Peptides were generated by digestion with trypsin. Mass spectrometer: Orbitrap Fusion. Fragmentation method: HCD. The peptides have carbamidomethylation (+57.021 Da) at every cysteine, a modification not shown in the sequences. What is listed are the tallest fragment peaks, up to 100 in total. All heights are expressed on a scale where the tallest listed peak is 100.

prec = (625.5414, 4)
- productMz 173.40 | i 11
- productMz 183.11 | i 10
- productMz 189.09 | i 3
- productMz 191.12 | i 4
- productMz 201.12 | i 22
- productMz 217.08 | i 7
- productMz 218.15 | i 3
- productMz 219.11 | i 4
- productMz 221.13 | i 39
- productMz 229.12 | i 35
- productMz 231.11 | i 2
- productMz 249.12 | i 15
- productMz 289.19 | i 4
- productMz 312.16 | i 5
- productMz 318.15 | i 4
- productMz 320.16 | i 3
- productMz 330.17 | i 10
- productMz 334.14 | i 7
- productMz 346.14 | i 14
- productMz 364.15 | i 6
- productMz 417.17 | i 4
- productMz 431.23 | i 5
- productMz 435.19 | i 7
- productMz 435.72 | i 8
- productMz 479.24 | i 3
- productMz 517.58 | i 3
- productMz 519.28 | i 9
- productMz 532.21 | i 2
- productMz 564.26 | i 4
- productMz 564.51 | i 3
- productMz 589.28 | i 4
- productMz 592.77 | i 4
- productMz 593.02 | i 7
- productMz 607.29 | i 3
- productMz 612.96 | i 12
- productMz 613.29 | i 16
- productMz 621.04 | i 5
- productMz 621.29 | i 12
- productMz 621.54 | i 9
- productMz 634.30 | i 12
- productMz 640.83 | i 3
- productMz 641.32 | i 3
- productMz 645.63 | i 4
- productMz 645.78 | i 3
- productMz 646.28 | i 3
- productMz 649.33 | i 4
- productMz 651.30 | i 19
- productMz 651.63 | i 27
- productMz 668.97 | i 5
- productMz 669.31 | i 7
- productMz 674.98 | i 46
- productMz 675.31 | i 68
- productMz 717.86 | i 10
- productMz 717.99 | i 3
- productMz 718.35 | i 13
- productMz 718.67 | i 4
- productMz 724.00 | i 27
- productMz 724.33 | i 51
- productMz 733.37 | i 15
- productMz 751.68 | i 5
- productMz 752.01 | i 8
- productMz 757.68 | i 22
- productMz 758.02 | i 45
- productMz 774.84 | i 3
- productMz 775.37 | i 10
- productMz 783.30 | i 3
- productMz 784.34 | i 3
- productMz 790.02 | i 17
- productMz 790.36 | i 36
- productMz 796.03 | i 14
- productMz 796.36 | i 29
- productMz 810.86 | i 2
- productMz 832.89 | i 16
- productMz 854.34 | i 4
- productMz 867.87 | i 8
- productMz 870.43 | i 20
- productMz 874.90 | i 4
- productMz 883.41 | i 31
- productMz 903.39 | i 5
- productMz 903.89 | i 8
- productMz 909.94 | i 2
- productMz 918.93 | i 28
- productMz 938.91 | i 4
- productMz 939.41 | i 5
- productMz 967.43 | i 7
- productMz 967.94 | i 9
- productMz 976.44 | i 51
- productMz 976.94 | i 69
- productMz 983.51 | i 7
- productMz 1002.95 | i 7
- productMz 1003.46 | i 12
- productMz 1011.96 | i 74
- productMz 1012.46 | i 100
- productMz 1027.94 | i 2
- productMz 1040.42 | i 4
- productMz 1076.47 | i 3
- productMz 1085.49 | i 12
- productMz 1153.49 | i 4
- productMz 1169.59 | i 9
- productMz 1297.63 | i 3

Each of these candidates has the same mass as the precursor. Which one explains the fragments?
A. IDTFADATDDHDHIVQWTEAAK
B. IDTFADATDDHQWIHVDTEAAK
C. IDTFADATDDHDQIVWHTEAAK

Pick B, IDTFADATDDHQWIHVDTEAAK.

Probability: 99%
Fragment ions:
189.09 internal DT-CO
191.12 internal FA-CO
201.12 a2
217.08 internal DT
218.15 y2
219.11 internal FA
221.13 internal TF-CO
229.12 b2
231.11 internal TF-H2O
249.12 internal TF
289.19 y3
312.16 b3-H2O
320.16 internal TFA
330.17 b3
334.14 internal FAD
346.14 internal DTF-H2O
364.15 internal DTF
435.19 internal DTFA
435.72 y8^2
519.28 y5
589.28 y15^3
612.96 y16^3
613.29 y16^3 M+1
621.04 prec-H2O^4
621.29 prec-NH3^4
621.54 prec-NH3^4 M+1
634.30 y6
649.33 y11^2
651.30 y17^3
651.63 y17^3 M+1
674.98 y18^3
675.31 y18^3 M+1
717.86 y12^2
724.00 y19^3
724.33 y19^3 M+1
733.37 y7
757.68 y20^3
758.02 y20^3 M+1
775.37 y13^2
796.03 y21^3
796.36 y21^3 M+1
832.89 y14^2
870.43 y8
883.41 y15^2
918.93 y16^2
967.43 y17-H2O^2
967.94 y17-NH3^2
976.44 y17^2
976.94 y17^2 M+1
983.51 y9
1002.95 y18-H2O^2
1003.46 y18-NH3^2
1011.96 y18^2
1012.46 y18^2 M+1
1085.49 y19^2
1169.59 y10